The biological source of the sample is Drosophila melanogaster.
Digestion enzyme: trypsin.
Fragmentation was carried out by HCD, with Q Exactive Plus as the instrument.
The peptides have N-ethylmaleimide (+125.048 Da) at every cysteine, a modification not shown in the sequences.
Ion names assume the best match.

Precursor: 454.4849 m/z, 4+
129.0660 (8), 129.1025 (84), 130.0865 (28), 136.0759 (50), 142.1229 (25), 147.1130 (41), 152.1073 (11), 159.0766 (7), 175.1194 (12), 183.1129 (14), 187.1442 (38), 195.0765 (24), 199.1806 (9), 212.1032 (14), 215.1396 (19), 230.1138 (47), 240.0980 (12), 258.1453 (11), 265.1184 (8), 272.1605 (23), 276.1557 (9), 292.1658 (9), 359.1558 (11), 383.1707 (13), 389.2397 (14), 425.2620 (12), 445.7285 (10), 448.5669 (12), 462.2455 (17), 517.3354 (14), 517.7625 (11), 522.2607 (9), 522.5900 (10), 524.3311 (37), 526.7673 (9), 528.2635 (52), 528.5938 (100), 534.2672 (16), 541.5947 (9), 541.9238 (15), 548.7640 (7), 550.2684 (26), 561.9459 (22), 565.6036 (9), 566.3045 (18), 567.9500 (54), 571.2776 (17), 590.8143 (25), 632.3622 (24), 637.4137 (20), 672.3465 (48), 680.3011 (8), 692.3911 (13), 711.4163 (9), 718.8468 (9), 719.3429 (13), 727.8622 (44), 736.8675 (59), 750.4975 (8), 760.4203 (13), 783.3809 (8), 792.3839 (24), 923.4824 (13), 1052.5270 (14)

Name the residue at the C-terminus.
K (lysine).

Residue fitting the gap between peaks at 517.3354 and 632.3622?
A residue mass of 115.0269, that of aspartate (D), matches the observed gap of 115.0268.

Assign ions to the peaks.
147.1130: y1 +K
276.1557: y2 +E
389.2397: y3 +L
517.3354: y4 +K
632.3622: y5 +D
760.4203: y6 +Q
923.4824: y7 +Y
462.2455: y7^2
1052.5270: y8 +E
526.7673: y8^2
590.8143: y9^2 +K
672.3465: y10^2 +Y
448.5669: y10^3
736.8675: y11^2 +E
534.2672: y12^3 +Q
567.9500: y13^3 +T
215.1396: b2 +LT
129.1025: y1-H2O
130.0865: y1-NH3
258.1453: y2-H2O
517.7625: y8-H2O^2
727.8622: y11-H2O^2
792.3839: y12-NH3^2
187.1442: a2
212.1032: int(TQ-H2O)
230.1138: int(TQ)
292.1658: int(YK)
359.1558: int(TQE)
136.0759: imm. Y

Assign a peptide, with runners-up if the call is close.
#1 LTQEYKEYQDKLEK | secure, 99%

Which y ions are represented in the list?
y1, y2, y3, y4, y5, y6, y7, y8, y9, y10, y11, y12 and y13.

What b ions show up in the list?
b2.